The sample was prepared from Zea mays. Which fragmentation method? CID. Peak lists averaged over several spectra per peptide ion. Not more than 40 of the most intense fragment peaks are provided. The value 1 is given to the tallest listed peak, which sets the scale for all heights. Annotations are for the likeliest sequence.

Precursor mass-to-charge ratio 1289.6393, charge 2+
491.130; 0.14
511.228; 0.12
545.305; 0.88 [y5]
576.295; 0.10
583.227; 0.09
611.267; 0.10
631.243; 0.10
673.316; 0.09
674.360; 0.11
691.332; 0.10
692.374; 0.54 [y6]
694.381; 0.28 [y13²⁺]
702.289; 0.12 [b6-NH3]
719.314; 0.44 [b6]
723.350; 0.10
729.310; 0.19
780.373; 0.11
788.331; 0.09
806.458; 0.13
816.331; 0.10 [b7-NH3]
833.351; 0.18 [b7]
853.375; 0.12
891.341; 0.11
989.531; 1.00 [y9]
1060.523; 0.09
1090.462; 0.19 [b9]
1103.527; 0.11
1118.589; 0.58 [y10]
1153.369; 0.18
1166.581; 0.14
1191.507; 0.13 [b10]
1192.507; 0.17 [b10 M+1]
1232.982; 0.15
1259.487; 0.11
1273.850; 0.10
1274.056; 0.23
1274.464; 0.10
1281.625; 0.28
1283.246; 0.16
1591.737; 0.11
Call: INMTC(cam)VNQETGLVEPSLFPMLGK, strong